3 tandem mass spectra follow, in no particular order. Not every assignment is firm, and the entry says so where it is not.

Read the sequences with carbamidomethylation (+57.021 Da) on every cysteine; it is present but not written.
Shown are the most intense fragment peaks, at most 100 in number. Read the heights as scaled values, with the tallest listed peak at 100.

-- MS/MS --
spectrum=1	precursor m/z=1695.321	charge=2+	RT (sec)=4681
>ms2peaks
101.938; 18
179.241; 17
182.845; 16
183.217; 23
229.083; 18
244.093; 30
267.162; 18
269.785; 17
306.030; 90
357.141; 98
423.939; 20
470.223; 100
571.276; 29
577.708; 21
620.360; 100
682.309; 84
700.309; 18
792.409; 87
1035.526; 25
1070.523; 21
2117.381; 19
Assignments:
229.083 → b2
244.093 → int DQ
357.141 → b3
470.223 → b4
571.276 → b5
620.360 → y6
682.309 → b6-18
700.309 → b6
792.409 → y8
1035.526 → y10
Suggested sequence: (ac)-ADQLTEEQIAEFKEAFSLFDKDGDGTITTK
Confidence in the match: fairly confident, 90%

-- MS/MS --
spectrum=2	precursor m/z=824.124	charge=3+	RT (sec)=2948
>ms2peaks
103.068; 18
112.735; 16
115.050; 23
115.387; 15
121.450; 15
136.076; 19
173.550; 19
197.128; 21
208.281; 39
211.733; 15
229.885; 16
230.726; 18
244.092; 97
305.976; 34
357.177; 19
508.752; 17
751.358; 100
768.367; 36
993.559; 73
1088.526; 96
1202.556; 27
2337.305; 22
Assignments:
115.050 → b2
136.076 → imm(Y)
197.128 → int PV
244.092 → b3
357.177 → b4
751.358 → y7
993.559 → y19(2+)
Suggested sequence: GGEIQPVSVKVGDKVLLPEYGGTK
Confidence in the match: tentative, 60%
Not ruled out: other (tentative, 40%)

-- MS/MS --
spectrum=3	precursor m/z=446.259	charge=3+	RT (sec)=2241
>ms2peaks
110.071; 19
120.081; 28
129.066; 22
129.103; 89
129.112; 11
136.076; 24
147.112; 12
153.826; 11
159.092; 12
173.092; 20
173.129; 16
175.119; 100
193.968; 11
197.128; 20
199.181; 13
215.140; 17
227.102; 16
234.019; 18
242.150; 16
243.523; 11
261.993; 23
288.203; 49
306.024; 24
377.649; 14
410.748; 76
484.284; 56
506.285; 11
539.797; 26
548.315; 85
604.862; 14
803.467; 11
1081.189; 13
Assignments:
110.071 → imm(H)
120.081 → imm(F)
129.066 → b2
175.119 → y1
197.128 → int PV
242.150 → b3
410.748 → y7(2+)
484.284 → y8(2+)
539.797 → y9-17(2+)
548.315 → y9(2+)
604.862 → y10(2+)
803.467 → y7-17
Suggested sequence: AGLQFPVGRVHR
Confidence in the match: fairly confident, 90%

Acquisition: Organism of origin: Homo sapiens. enzyme=trypsin. The peptides were measured on Q Exactive HF.